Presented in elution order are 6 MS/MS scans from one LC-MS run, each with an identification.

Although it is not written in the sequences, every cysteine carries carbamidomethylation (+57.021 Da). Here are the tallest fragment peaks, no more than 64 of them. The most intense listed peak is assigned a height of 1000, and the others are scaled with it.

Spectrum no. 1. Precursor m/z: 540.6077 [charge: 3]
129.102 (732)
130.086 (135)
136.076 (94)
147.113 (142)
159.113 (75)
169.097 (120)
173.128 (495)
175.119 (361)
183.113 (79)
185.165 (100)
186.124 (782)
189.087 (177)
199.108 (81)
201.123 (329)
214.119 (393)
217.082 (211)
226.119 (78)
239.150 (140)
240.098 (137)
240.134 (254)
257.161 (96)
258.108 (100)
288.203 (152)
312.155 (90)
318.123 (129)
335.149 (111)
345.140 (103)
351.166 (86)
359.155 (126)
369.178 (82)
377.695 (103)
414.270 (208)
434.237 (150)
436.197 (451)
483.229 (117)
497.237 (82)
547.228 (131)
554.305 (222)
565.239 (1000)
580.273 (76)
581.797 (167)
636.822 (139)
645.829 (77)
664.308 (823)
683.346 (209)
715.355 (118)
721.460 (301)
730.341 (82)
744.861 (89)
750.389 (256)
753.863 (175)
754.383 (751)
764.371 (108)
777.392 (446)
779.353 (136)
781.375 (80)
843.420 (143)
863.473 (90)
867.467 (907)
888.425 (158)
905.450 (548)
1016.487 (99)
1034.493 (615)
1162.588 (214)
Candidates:
1. LSEQKEQLVETCR	99%
Formula: C66H114N20O25S; Matched intensity: 51%; Protein: Alpha-catulin (CTNNAL1, Q9UBT7); Residues: 440-452; Measured neutral mass: 1618.801 Da
Peak labels:
129.102 (732) unknown
130.086 (135) unknown
136.076 (94) unknown
147.113 (142) unknown
159.113 (75) unknown
169.097 (120) unknown
173.128 (495) a2
175.119 (361) y1
183.113 (79) b2-H2O
185.165 (100) unknown
186.124 (782) unknown
189.087 (177) int SE-CO
199.108 (81) unknown
201.123 (329) b2
214.119 (393) unknown
217.082 (211) int SE
226.119 (78) unknown
239.150 (140) unknown
240.098 (137) int EQ-H2O
240.134 (254) unknown
257.161 (96) int QK
258.108 (100) int EQ
288.203 (152) unknown
312.155 (90) b3-H2O
318.123 (129) y2-NH3
335.149 (111) y2
345.140 (103) int SEQ
351.166 (86) unknown
359.155 (126) unknown
369.178 (82) unknown
377.695 (103) unknown
414.270 (208) unknown
434.237 (150) unknown
436.197 (451) y3
483.229 (117) unknown
497.237 (82) unknown
547.228 (131) y4-H2O
554.305 (222) unknown
565.239 (1000) y4
580.273 (76) unknown
581.797 (167) y9++
636.822 (139) y10-H2O++
645.829 (77) y10++
664.308 (823) y5
683.346 (209) unknown
715.355 (118) b6
721.460 (301) unknown
730.341 (82) unknown
744.861 (89) y12-H2O++
750.389 (256) unknown
753.863 (175) y12++
754.383 (751) unknown
764.371 (108) unknown
777.392 (446) y6
779.353 (136) unknown
781.375 (80) unknown
843.420 (143) b7
863.473 (90) unknown
867.467 (907) unknown
888.425 (158) y7-NH3
905.450 (548) y7
1016.487 (99) y8-H2O
1034.493 (615) y8
1162.588 (214) y9

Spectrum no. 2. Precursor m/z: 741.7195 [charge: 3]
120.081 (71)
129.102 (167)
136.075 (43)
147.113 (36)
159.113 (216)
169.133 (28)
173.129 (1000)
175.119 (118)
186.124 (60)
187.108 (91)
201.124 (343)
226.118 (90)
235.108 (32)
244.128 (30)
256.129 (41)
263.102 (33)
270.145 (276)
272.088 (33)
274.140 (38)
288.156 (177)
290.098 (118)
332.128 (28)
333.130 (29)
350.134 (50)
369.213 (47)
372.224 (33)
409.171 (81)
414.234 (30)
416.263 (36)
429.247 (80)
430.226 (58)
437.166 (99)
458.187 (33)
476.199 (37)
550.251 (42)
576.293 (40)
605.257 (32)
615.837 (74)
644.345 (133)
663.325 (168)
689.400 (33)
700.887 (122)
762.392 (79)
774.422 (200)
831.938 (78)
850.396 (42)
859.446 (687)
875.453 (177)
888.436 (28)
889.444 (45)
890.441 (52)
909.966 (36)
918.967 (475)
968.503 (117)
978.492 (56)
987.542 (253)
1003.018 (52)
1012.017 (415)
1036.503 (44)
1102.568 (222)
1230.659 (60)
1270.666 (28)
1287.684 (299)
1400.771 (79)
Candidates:
1. SLSVSSDFLGKDKPVSCGLAR	99%
Formula: C95H159N27O32S; Matched intensity: 88%; Protein: Girdin (CCDC88A, Q3V6T2); Residues: 1713-1733; Measured neutral mass: 2222.137 Da
Peak labels:
120.081 (71) immonium F
129.102 (167) unknown
136.075 (43) unknown
147.113 (36) unknown
159.113 (216) int SV-CO
169.133 (28) unknown
173.129 (1000) a2
175.119 (118) y1
186.124 (60) int GK
187.108 (91) int SV
201.124 (343) b2
226.118 (90) unknown
235.108 (32) int DF-CO
244.128 (30) int KD
256.129 (41) int SVS-H2O
263.102 (33) int DF
270.145 (276) b3-H2O
272.088 (33) int SSD-H2O
274.140 (38) int SVS
288.156 (177) b3
290.098 (118) int SSD
332.128 (28) unknown
333.130 (29) unknown
350.134 (50) int SDF
369.213 (47) b4-H2O
372.224 (33) int KDK
409.171 (81) unknown
414.234 (30) int LGKD
416.263 (36) y4
429.247 (80) int GKDK
430.226 (58) y8++
437.166 (99) int SSDF
458.187 (33) unknown
476.199 (37) unknown
550.251 (42) unknown
576.293 (40) y5
605.257 (32) unknown
615.837 (74) y11++
644.345 (133) y12++
663.325 (168) y6
689.400 (33) unknown
700.887 (122) y13++
762.392 (79) y7
774.422 (200) y14++
831.938 (78) y15++
850.396 (42) unknown
859.446 (687) y8
875.453 (177) y16++
888.436 (28) unknown
889.444 (45) unknown
890.441 (52) unknown
909.966 (36) y17-H2O++
918.967 (475) y17++
968.503 (117) y18++
978.492 (56) unknown
987.542 (253) y9
1003.018 (52) y19-H2O++
1012.017 (415) y19++
1036.503 (44) unknown
1102.568 (222) y10
1230.659 (60) y11
1270.666 (28) y12-NH3
1287.684 (299) y12
1400.771 (79) y13

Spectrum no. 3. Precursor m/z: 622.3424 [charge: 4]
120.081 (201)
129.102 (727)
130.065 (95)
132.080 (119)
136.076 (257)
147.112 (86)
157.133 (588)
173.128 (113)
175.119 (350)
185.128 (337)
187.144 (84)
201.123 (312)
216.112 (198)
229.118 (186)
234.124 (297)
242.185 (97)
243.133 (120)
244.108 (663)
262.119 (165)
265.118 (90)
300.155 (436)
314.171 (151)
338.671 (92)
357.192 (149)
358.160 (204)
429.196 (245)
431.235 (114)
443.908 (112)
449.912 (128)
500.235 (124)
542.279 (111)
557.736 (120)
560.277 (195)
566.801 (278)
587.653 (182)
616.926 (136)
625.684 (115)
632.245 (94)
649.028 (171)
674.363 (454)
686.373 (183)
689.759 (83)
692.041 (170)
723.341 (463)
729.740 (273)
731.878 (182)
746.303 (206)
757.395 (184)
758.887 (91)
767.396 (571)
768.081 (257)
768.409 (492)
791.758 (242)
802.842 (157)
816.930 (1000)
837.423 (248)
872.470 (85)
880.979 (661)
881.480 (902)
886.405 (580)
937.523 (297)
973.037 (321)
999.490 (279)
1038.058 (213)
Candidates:
1. LADLEALKVADSKTLLESERER	99%
Formula: C106H184N30O38; Matched intensity: 59%; Protein: Ribonuclease H2 subunit A (RNASEH2A, O75792); Residues: 57-78; Measured neutral mass: 2485.340 Da
Peak labels:
120.081 (201) unknown
129.102 (727) unknown
130.065 (95) unknown
132.080 (119) unknown
136.076 (257) unknown
147.112 (86) unknown
157.133 (588) a2
173.128 (113) unknown
175.119 (350) y1
185.128 (337) b2
187.144 (84) unknown
201.123 (312) int DL-CO
216.112 (198) unknown
229.118 (186) int DL
234.124 (297) unknown
242.185 (97) int LK
243.133 (120) int LE
244.108 (663) unknown
262.119 (165) unknown
265.118 (90) unknown
300.155 (436) b3
314.171 (151) int LEA
338.671 (92) y5++
357.192 (149) unknown
358.160 (204) int DLE
429.196 (245) int ADLE
431.235 (114) unknown
443.908 (112) unknown
449.912 (128) y11+++
500.235 (124) unknown
542.279 (111) b5
557.736 (120) unknown
560.277 (195) unknown
566.801 (278) y9++
587.653 (182) y15+++
616.926 (136) unknown
625.684 (115) unknown
632.245 (94) unknown
649.028 (171) y17+++
674.363 (454) y11++
686.373 (183) unknown
689.759 (83) unknown
692.041 (170) y18+++
723.341 (463) unknown
729.740 (273) y19+++
731.878 (182) y12++
746.303 (206) unknown
757.395 (184) unknown
758.887 (91) y13-NH3++
767.396 (571) y13++
768.081 (257) y20+++
768.409 (492) y20+++ isotope
791.758 (242) y21+++
802.842 (157) unknown
816.930 (1000) y14++
837.423 (248) unknown
872.470 (85) y15-NH3++
880.979 (661) y15++
881.480 (902) y15++ isotope
886.405 (580) unknown
937.523 (297) y16++
973.037 (321) y17++
999.490 (279) unknown
1038.058 (213) unknown

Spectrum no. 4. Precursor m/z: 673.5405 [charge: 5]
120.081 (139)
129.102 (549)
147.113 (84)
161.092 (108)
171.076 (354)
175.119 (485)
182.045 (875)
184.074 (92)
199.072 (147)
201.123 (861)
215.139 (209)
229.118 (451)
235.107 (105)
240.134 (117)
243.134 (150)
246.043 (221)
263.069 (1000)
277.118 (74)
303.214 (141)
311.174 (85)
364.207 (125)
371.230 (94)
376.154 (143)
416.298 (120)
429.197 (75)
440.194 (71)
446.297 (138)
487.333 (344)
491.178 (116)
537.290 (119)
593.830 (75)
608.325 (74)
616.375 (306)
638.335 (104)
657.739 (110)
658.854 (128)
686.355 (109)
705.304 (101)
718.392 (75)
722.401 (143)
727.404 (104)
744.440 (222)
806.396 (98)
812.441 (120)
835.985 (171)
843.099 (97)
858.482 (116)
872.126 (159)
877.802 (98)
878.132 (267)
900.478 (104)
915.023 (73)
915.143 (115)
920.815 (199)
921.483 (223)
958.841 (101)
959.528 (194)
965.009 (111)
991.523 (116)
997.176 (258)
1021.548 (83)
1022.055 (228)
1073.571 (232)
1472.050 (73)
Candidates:
1. DM[+15.9949]IDLEANFEKIENELKEINTNQEALKR	99%
Formula: C143H235N39O52S; Matched intensity: 43%; Protein: V-type proton ATPase 116 kDa subunit a 1 (ATP6V0A1, Q93050); Residues: 93-120; Measured neutral mass: 3362.666 Da
Peak labels:
120.081 (139) immonium F
129.102 (549) unknown
147.113 (84) unknown
161.092 (108) unknown
171.076 (354) unknown
175.119 (485) y1
182.045 (875) unknown
184.074 (92) unknown
199.072 (147) b2-CH4SO
201.123 (861) unknown
215.139 (209) unknown
229.118 (451) unknown
235.107 (105) unknown
240.134 (117) unknown
243.134 (150) unknown
246.043 (221) unknown
263.069 (1000) b2
277.118 (74) unknown
303.214 (141) y2
311.174 (85) unknown
364.207 (125) y6-NH3++
371.230 (94) int EKI
376.154 (143) b3
416.298 (120) y3
429.197 (75) int DLEA
440.194 (71) unknown
446.297 (138) unknown
487.333 (344) y4
491.178 (116) b4
537.290 (119) y9++
593.830 (75) y10++
608.325 (74) unknown
616.375 (306) y5
638.335 (104) unknown
657.739 (110) unknown
658.854 (128) unknown
686.355 (109) unknown
705.304 (101) unknown
718.392 (75) unknown
722.401 (143) y12++
727.404 (104) y6-NH3
744.440 (222) y6
806.396 (98) unknown
812.441 (120) unknown
835.985 (171) unknown
843.099 (97) unknown
858.482 (116) y7
872.126 (159) unknown
877.802 (98) y22+++
878.132 (267) y22+++ isotope
900.478 (104) y15++
915.023 (73) unknown
915.143 (115) unknown
920.815 (199) y23+++
921.483 (223) unknown
958.841 (101) unknown
959.528 (194) y8
965.009 (111) y16++
991.523 (116) unknown
997.176 (258) unknown
1021.548 (83) y17++
1022.055 (228) unknown
1073.571 (232) y9
1472.050 (73) unknown

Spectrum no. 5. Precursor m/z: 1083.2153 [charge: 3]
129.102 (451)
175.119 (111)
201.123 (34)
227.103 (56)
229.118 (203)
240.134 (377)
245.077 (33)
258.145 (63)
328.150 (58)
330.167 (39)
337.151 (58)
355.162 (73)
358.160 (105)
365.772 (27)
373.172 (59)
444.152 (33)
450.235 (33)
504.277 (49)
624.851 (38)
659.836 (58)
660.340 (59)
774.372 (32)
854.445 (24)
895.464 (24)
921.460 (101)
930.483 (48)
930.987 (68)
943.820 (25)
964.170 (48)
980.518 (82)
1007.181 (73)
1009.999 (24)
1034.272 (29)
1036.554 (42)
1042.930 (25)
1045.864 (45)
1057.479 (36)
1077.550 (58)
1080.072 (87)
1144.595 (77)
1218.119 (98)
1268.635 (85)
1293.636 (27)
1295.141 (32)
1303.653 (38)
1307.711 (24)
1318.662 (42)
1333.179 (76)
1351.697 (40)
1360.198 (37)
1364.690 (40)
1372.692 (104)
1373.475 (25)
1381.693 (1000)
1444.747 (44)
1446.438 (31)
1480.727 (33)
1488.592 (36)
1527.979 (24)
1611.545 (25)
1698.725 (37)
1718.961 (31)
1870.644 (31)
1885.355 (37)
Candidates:
1. IDEKPETFESLVAKLNDAERELSEISER	99%
Formula: C139H227N37O52; Matched intensity: 69%; Protein: Kanadaptin (SLC4A1AP, Q9BWU0); Residues: 438-465; Measured neutral mass: 3246.624 Da
Peak labels:
129.102 (451) unknown
175.119 (111) y1
201.123 (34) a2
227.103 (56) int PE
229.118 (203) b2
240.134 (377) int EK-H2O
245.077 (33) int DE
258.145 (63) int EK
328.150 (58) int PET
330.167 (39) a3
337.151 (58) unknown
355.162 (73) int DEK-H2O
358.160 (105) b3
365.772 (27) unknown
373.172 (59) int DEK
444.152 (33) unknown
450.235 (33) unknown
504.277 (49) y4
624.851 (38) unknown
659.836 (58) y11++
660.340 (59) y11++ isotope
774.372 (32) y13++
854.445 (24) unknown
895.464 (24) unknown
921.460 (101) y16-H2O++
930.483 (48) y16++
930.987 (68) y16++ isotope
943.820 (25) unknown
964.170 (48) y25+++
980.518 (82) unknown
1007.181 (73) y26+++
1009.999 (24) unknown
1034.272 (29) unknown
1036.554 (42) y18++
1042.930 (25) unknown
1045.864 (45) unknown
1057.479 (36) unknown
1077.550 (58) precursor-NH3+++
1080.072 (87) y19++
1144.595 (77) y20++
1218.119 (98) y21++
1268.635 (85) y22++
1293.636 (27) unknown
1295.141 (32) unknown
1303.653 (38) unknown
1307.711 (24) unknown
1318.662 (42) y11
1333.179 (76) y23++
1351.697 (40) unknown
1360.198 (37) unknown
1364.690 (40) unknown
1372.692 (104) b24++
1373.475 (25) unknown
1381.693 (1000) y24++
1444.747 (44) unknown
1446.438 (31) unknown
1480.727 (33) unknown
1488.592 (36) unknown
1527.979 (24) unknown
1611.545 (25) unknown
1698.725 (37) unknown
1718.961 (31) unknown
1870.644 (31) unknown
1885.355 (37) unknown

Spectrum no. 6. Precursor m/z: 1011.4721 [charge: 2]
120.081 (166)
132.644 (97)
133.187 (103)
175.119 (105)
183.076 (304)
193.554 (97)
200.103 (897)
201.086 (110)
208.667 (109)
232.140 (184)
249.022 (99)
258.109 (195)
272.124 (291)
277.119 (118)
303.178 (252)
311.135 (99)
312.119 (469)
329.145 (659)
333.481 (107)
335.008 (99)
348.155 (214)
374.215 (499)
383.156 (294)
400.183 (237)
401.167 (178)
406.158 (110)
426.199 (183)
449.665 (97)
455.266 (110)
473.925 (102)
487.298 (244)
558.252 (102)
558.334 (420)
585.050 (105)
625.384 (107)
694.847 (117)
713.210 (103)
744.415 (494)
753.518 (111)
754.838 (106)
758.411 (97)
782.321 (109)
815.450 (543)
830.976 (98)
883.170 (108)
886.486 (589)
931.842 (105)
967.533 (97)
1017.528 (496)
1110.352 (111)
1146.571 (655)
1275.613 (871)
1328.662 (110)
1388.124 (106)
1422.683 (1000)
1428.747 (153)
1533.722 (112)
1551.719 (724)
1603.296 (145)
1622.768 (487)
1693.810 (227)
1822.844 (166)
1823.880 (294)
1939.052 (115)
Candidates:
1. AQEAAEFEEMAAWALAAGR	99%
Formula: C88H132N24O29S; Matched intensity: 78%; Protein: Paraneoplastic antigen-like protein 8A (PNMA8A, Q86V59); Residues: 176-194; Measured neutral mass: 2020.930 Da
Peak labels:
120.081 (166) immonium F
132.644 (97) unknown
133.187 (103) unknown
175.119 (105) y1
183.076 (304) b2-NH3
193.554 (97) unknown
200.103 (897) b2
201.086 (110) int EA
208.667 (109) unknown
232.140 (184) y2
249.022 (99) unknown
258.109 (195) int QE
272.124 (291) int EAA
277.119 (118) int EF
303.178 (252) y3
311.135 (99) b3-H2O
312.119 (469) b3-NH3
329.145 (659) b3
333.481 (107) unknown
335.008 (99) unknown
348.155 (214) int AEF
374.215 (499) y4
383.156 (294) b4-NH3
400.183 (237) b4
401.167 (178) int EAAE
406.158 (110) int EFE
426.199 (183) unknown
449.665 (97) unknown
455.266 (110) unknown
473.925 (102) unknown
487.298 (244) y5
558.252 (102) unknown
558.334 (420) y6
585.050 (105) unknown
625.384 (107) unknown
694.847 (117) unknown
713.210 (103) unknown
744.415 (494) y7
753.518 (111) unknown
754.838 (106) unknown
758.411 (97) unknown
782.321 (109) unknown
815.450 (543) y8
830.976 (98) unknown
883.170 (108) unknown
886.486 (589) y9
931.842 (105) unknown
967.533 (97) unknown
1017.528 (496) y10
1110.352 (111) unknown
1146.571 (655) y11
1275.613 (871) y12
1328.662 (110) unknown
1388.124 (106) unknown
1422.683 (1000) y13
1428.747 (153) unknown
1533.722 (112) y14-H2O
1551.719 (724) y14
1603.296 (145) unknown
1622.768 (487) y15
1693.810 (227) y16
1822.844 (166) y17
1823.880 (294) unknown
1939.052 (115) unknown

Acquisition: Sample origin: Homo sapiens. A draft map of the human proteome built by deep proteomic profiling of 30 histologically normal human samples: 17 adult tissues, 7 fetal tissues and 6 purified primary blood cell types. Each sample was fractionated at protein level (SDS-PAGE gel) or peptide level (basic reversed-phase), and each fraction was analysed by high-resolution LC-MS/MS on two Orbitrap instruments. The sample: clinical group: histologically normal; time: fetal; material: ovary; extract: basic reversed-phase peptide fractionation; method: basic reversed-phase fractionation, LTQ Orbitrap Elite; fraction: 21. The protein sample was treated with trypsin for digestion. Peptide fragmentation: HCD.